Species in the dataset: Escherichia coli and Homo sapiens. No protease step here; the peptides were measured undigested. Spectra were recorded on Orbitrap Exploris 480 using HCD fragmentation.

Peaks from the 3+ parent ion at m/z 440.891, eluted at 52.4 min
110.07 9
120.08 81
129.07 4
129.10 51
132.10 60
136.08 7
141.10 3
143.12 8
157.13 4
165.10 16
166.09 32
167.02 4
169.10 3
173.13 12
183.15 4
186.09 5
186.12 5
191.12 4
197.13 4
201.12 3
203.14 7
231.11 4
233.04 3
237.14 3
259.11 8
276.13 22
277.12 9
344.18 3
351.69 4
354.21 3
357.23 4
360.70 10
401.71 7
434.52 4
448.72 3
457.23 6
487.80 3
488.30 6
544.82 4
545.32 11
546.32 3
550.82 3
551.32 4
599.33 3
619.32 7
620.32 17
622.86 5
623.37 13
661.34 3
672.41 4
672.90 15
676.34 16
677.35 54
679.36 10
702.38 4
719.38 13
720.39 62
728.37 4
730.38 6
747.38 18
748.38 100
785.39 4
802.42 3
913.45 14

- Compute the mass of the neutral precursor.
  Neutral mass: 1319.651 Da; formula: (m/z − 1.00728) × 3.

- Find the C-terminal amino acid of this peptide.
  It is phenylalanine (F).

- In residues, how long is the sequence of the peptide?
  It contains 11 residues.

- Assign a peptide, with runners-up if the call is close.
  KHFSVEGQLEF (firm, 99%)

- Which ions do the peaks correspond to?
  - 110.07: imm(H)
- 120.08: imm(F)
- 166.09: y(1)
- 277.12: y(2)-H2O
- 448.72: b(8)-NH3++
- 457.23: b(8)++
- 599.33: b(5)
- 728.37: b(6)
- 785.39: b(7)
- 913.45: b(8)

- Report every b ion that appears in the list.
  b5, b6, b7 and b8.

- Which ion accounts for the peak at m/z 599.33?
  The identity of the m/z 599.33 peak is b(5): the first 5 residues (KHFSV), charge 1+.